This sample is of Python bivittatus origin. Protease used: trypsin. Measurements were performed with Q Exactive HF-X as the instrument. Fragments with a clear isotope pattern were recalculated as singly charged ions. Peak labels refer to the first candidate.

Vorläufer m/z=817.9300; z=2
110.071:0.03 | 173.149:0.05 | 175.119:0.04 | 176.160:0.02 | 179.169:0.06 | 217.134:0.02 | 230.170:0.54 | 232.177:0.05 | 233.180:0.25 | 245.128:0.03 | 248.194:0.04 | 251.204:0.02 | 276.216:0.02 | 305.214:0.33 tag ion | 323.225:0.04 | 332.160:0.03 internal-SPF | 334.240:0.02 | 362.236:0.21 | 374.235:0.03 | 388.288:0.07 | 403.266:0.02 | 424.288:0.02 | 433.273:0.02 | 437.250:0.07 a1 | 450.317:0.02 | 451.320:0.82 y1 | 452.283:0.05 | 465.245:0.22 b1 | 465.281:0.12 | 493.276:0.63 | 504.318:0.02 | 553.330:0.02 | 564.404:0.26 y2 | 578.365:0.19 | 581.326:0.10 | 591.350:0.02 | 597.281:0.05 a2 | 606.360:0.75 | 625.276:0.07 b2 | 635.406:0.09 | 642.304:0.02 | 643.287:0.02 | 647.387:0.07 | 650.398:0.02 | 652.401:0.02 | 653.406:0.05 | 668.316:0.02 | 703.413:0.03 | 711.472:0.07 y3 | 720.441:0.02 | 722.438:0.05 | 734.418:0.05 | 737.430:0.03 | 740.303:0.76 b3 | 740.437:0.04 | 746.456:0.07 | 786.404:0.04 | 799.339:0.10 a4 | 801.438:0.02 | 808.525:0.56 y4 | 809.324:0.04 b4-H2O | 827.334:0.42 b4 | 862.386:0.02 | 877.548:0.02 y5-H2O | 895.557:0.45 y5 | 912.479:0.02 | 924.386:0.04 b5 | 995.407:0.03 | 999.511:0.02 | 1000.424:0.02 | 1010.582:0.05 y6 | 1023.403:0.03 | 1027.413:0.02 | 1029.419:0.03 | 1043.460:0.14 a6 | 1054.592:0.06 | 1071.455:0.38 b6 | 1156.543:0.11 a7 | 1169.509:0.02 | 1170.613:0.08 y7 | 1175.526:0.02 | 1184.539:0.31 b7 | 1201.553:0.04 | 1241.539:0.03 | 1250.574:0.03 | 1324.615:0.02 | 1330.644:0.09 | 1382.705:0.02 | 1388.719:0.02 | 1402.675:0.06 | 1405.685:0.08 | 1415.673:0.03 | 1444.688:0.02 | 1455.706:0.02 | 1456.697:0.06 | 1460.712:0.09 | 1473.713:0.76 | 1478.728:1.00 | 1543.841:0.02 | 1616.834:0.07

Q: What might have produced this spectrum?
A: [+304.2071]-C[+57.0215]C[+57.0215]DSPFIK[+304.2071]
Match confidence: 0.99
Lower-ranked matches: nothing close

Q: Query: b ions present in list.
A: b1, b2, b3, b4, b5, b6 and b7.

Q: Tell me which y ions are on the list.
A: y1, y2, y3, y4, y5, y6 and y7.

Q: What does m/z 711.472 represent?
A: At m/z 711.472: y3, corresponding to the last 3 residues (FIK), charge 1+.